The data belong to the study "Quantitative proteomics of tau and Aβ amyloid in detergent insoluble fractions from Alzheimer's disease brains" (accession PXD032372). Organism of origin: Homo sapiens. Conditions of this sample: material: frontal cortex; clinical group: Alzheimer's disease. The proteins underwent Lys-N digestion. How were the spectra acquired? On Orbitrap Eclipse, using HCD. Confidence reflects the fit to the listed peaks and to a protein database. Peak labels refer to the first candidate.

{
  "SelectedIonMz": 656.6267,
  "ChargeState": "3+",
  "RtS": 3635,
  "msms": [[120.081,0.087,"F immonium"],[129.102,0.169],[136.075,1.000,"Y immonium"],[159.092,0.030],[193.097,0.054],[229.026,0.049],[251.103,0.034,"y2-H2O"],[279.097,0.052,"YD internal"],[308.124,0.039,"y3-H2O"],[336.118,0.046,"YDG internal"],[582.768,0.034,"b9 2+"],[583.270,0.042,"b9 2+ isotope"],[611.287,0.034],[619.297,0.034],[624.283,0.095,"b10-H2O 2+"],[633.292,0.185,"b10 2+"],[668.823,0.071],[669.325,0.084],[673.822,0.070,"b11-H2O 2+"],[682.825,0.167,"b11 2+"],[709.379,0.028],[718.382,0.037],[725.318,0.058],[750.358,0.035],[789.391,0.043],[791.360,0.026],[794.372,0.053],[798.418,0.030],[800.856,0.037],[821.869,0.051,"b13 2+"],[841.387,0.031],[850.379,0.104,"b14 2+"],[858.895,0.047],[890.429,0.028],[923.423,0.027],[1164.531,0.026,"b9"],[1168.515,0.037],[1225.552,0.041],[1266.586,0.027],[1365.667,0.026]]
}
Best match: KSC[Carbamidomethyl]VPRC[Carbamidomethyl]FETVYDGYS
Est. probability: 90%
Chemical formula: C85H126N22O28S2
Explained intensity: 64%
Cleavages seen: 5 of 15
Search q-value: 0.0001
Neutral mass: 1966.858 Da
Residues whose order the peaks leave open: K1-E9, Y12-D13, Y15-S16